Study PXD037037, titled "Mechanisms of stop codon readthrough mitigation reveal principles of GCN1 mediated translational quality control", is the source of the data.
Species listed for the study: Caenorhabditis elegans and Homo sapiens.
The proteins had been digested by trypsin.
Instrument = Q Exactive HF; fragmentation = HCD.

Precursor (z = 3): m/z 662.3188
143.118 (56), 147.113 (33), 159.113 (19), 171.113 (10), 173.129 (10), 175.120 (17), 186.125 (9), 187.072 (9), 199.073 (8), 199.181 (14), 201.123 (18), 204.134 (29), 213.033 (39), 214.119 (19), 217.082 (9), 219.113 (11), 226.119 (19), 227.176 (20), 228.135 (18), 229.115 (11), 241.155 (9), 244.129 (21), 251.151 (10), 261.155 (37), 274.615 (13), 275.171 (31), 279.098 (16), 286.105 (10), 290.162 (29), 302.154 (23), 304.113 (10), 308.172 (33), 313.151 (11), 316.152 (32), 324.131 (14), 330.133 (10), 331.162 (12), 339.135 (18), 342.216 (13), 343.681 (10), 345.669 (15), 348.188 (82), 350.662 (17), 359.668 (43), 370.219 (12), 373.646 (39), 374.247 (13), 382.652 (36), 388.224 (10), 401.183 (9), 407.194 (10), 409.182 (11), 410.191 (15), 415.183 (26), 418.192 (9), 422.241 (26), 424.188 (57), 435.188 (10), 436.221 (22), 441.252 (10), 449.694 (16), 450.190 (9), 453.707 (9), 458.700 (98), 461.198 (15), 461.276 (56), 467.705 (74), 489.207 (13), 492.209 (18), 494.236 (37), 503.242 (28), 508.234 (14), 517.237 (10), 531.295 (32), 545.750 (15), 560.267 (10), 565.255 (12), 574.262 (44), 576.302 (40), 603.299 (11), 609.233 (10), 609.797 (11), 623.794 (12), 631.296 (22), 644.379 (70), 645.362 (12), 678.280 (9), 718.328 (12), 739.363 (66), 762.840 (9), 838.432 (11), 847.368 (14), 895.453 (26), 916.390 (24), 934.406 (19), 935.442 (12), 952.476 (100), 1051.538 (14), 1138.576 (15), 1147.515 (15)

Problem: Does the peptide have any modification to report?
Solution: No, nothing to report.

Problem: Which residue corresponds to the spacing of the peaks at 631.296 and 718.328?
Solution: Difference 87.032, in line with serine (S) (residue mass 87.032).

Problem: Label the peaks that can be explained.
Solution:
143.118  a(2)
147.113  y(1)
171.113  b(2)
173.129  internal IS-CO
187.072  internal GE
199.073  internal SE-H2O
201.123  internal IS
214.119  internal VGG
217.082  internal SE
244.129  y(2)-NH3
251.151  internal IH
261.155  y(2)
279.098  internal YD
286.105  internal SES-H2O
290.162  b(3)-H2O
304.113  internal SES
308.172  b(3)
316.152  b(6)++
324.131  internal HGE
331.162  y(3)-NH3
348.188  y(3)
350.662  b(7)-H2O++
359.668  b(7)++
415.183  b(8)-H2O++
424.188  b(8)++
435.188  internal GVYD
458.700  b(9)-H2O++
461.276  y(4)
467.705  b(9)++
494.236  b(5)
508.234  b(10)-H2O++
517.237  b(10)++
545.750  b(11)++
565.255  b(12)-H2O++
574.262  b(12)++
576.302  y(5)
603.299  a(6)
623.794  b(13)++
631.296  b(6)
718.328  b(7)
739.363  y(6)
762.840  b(15)++
838.432  y(7)
847.368  b(8)
895.453  y(8)
916.390  b(9)-H2O
934.406  b(9)
935.442  y(9)-NH3
952.476  y(9)
1051.538  y(10)
1138.576  y(11)
1147.515  b(12)

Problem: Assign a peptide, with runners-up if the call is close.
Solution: GIHGEHSESVGGVYDISNK
Match confidence: near certain

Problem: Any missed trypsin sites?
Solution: No missed sites.

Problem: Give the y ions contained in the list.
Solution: y1, y2, y3, y4, y5, y6, y7, y8, y9, y10 and y11.

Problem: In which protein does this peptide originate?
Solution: arginine kinase (CELE_W10C8.5, O45011, Caenorhabditis elegans), residues 352 to 370.

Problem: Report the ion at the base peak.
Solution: It is y(9) at m/z 952.476: the last 9 residues (GGVYDISNK), charge 1+.